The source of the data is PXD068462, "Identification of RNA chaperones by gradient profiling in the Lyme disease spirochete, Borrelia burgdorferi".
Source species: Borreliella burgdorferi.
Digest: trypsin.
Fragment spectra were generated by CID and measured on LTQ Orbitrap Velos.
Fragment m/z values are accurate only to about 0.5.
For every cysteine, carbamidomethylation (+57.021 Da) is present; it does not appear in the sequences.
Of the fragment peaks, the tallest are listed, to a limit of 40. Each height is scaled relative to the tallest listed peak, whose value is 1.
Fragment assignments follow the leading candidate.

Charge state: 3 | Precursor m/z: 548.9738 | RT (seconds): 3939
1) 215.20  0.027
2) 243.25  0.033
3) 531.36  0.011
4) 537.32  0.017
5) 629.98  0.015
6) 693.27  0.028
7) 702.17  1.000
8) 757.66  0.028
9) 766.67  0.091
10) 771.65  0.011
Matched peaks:
702.17	y13(2+)
766.67	y14(2+) +E
757.66	y14-H2O(2+)
215.20	a2
Proposed peptides:
- LEGSAVEITKLDEIK - 45%
- LEGSAVEITKLDELK - 45%
Precursor neutral mass: 1643.900 Da